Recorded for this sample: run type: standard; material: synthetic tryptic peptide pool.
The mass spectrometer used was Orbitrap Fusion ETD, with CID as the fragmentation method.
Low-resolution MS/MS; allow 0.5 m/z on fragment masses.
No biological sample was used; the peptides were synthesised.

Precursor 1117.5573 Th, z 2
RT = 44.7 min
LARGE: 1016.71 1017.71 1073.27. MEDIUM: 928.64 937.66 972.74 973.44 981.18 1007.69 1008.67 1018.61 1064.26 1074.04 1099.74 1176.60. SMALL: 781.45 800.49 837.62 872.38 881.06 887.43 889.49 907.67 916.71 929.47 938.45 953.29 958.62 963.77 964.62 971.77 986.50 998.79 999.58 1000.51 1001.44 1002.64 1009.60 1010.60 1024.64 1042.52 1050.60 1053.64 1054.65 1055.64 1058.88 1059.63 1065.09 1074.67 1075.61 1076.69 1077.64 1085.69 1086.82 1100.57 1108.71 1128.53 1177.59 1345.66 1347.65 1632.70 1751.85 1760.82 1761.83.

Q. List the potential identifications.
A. AEPGQPVHALQGC(+57.02)TWQLSALA (confidence 0.99)

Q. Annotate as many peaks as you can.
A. 1017.71 is y19^2, 1073.27 is b20^2 or y20-H2O^2, 1016.71 is b19^2, 1007.69 is b19-H2O^2, 937.66 is b17^2, 981.18 is b18^2, 881.06 is b16^2, 1000.51 is b10, 1128.53 is b11, 1632.70 is b15, 1345.66 is b13, 1108.71 is parent-H2O^2, 1001.44 is b10 iso1, 1751.85 is y16, 1347.65 is y12, 889.49 is y8, 1761.83 is b16 iso1, 887.43 is b9, 1760.82 is b16

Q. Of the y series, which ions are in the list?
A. y8, y12, y16 and y19.

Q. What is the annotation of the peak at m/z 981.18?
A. The signal at m/z 981.18 is annotated b18^2: the first 18 residues (AEPGQPVHALQGCTWQLS), charge 2+.